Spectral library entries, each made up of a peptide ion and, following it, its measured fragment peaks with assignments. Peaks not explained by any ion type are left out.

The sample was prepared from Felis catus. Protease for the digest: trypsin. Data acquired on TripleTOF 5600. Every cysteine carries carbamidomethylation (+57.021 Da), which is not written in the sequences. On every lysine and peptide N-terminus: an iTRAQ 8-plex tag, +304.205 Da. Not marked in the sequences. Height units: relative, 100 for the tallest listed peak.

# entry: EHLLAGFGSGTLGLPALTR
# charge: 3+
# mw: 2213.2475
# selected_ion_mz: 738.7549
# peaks
110.07;28 "imm. H"
175.12;19 "y1+"
282.18;10 "int(LPA)"
434.25;50 "b1+"
540.32;12 "y5-NH3+"
543.31;11 "y11++"
553.31;5 "b2-H2O+"
557.34;54 "y5+"
571.32;100 "b2+"
628.33;11 "b10-H2O++"
656.41;8 "a3+"
670.43;5 "y6+"
684.40;18 "b3+"
727.45;62 "y7+"
797.48;22 "b4+"
840.52;12 "y8+"
868.51;7 "b5+"
925.53;12 "b6+"
941.57;5 "y9+"
998.59;9 "y10+"
1072.59;5 "b7+"
1085.62;7 "y11+"
1142.65;10 "y12+"
1346.75;10 "y14+"
END
Confidence: 0.99

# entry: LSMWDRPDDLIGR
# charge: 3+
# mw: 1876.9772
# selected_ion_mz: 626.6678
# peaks
104.05;23 "imm. M"
159.09;100 "imm. W"
175.12;70 "y1+"
418.29;72 "b1+"
458.31;75 "y4+"
484.21;27 "int(DRPD)"
505.32;20 "b2+"
573.34;49 "y5+"
710.85;20 "b9++"
767.39;16 "b10++"
785.42;50 "y7+"
END
Confidence: 0.99